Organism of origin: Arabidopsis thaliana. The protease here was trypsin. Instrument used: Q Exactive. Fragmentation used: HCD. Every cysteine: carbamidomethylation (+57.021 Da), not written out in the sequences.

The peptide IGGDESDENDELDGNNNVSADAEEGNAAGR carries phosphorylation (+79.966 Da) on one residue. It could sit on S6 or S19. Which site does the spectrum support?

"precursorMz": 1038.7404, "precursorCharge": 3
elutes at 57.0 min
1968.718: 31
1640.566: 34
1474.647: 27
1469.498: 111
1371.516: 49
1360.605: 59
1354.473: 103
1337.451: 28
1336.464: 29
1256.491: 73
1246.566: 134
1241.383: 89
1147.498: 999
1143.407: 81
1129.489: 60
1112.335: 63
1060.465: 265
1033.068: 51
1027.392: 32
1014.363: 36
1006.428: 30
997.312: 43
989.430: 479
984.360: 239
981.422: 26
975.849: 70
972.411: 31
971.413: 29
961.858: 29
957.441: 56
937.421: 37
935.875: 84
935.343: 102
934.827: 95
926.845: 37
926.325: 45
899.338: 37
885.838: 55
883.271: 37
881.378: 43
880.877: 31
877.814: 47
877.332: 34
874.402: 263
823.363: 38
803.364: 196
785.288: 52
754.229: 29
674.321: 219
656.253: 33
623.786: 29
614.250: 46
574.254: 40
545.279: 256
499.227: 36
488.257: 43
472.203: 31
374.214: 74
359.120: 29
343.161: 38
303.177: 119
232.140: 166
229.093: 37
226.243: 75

The modification is placed on S6, which gives IGGDES(ph)DENDELDGNNNVSADAEEGNAAGR. Ion(s) y12 at 1147.498, y13 at 1246.566 and b13 at 1469.498: match for S6, no match for S19.

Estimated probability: 99%
Peak assignments: {"y2": 232.140, "y3": 303.177, "y4": 374.214, "y5": 488.257, "y6": 545.279, "y7": 674.321, "y8": 803.364, "y9": 874.402, "y10": 989.430, "y11": 1060.465, "y12": 1147.498, "y12++": 574.254, "y13": 1246.566, "y13++": 623.786, "y14": 1360.605, "y15": 1474.647, "y17++": 823.363, "y18++": 880.877, "y19++": 937.421, "b4": 343.161, "b5": 472.203, "b7": 754.229, "b8": 883.271, "b9": 997.312, "b10": 1112.335, "b11": 1241.383, "b12": 1354.473, "b13": 1469.498, "b15": 1640.566, "y10-H2O": 971.413, "y10-NH3": 972.411, "y12-H2O": 1129.489, "b7-H3PO4": 656.253, "b8-H3PO4": 785.288, "b9-H3PO4": 899.338, "b10-H3PO4": 1014.363, "b11-H3PO4": 1143.407, "b12-H3PO4": 1256.491, "b12-H2O": 1336.464, "b12-NH3": 1337.451, "b13-H3PO4": 1371.516, "precursor-NH3+++": 1033.068, "int NN": 229.093, "int DEN": 359.120, "y18++ isotope": 881.378}